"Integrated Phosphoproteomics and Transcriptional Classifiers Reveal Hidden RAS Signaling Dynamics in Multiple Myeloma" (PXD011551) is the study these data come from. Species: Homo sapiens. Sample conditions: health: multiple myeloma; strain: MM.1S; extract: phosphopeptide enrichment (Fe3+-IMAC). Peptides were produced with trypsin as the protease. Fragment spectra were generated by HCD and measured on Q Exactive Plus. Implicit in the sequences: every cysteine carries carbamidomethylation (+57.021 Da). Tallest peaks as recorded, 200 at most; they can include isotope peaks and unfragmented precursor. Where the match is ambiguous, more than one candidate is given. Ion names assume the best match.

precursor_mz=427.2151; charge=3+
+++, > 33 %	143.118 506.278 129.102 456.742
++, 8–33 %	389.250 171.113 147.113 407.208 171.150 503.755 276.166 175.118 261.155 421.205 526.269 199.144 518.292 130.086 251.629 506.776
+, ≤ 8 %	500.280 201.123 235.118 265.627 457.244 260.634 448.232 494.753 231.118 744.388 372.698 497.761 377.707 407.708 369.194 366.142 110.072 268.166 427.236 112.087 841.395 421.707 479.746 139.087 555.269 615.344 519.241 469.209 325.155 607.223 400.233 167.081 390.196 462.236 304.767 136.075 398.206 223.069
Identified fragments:
y1: 147.113
y2: 261.155
y3: 390.196
y4: 519.241
y6: 744.388
y6^2: 372.698
y9^2: 555.269
b2: 171.113
y1-H2O: 129.102
y1-NH3: 130.086
y7-H3PO4^2: 407.208
y8-H3PO4^2: 456.742
y9-H3PO4^2: 506.278
a2: 143.118
int VV-CO: 171.150
int VV: 199.144
int VVS(+79.97): 366.142
y7-H3PO4^2 iso1: 407.708
y8-H3PO4^2 iso1: 457.244
y9-H3PO4^2 iso1: 506.776
Peptide: AVVVS(+79.97)PKEENK 99%
PTMs: phosphorylation on S5
Calculated monoisotopic mass: 1278.6221 Da
Error: +1.1 ppm
Explained intensity: 61%
Cleavages seen: 6 of 10
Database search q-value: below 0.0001
Protein: Cyclin-K (CCNK, O75909)
Taxon: Homo sapiens
Observed mass: 1278.623 Da